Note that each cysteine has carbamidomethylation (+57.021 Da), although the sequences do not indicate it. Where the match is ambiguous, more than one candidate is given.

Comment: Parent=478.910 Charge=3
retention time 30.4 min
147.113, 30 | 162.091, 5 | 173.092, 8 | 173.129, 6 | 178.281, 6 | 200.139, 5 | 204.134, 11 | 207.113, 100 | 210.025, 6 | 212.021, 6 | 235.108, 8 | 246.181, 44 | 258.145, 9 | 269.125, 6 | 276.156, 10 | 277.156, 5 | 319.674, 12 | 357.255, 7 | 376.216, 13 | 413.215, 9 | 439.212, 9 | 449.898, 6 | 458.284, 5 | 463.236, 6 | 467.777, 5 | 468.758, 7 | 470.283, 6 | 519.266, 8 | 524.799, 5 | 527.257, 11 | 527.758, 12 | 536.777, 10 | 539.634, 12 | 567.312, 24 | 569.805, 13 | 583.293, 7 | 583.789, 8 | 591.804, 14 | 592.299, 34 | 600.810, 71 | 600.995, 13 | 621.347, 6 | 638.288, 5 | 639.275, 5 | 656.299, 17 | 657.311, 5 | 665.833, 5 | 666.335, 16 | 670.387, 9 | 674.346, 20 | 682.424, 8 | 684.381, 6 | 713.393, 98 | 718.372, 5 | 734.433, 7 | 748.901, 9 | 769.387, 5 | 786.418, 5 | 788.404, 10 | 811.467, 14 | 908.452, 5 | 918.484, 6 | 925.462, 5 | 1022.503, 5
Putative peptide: SFQRFLENHEK
Certainty: very high, 99%
PTMs: none
Monoisotopic mass: 1433.7052 Da
Intensity explained: 47%
Bond coverage: 10 of 10
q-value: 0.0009
Measured neutral mass: 1433.708 Da
Specificity: one end was not made by the enzyme
Order not shown by the fragments: none
Peak assignments:
y3²⁺	207.113
y9²⁺	600.810
y9-NH3²⁺	592.299
y1	147.113
y10²⁺	674.346
y5	656.299
b5	666.335
y9-H2O²⁺	591.804
y4	527.257
y8²⁺	536.777
y2	276.156
y2-H2O	258.145
y3	413.215
b4	519.266
b2	235.108
y10³⁺	449.898
y6	769.387
b7	908.452
y5-H2O	638.288
y10-NH3²⁺	665.833
y5-NH3	639.275
b8	1022.503

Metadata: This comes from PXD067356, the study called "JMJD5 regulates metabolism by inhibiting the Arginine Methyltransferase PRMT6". Species listed for the study: Homo sapiens and Mus musculus. enzyme=trypsin. Measured on Orbitrap Fusion Lumos (HCD).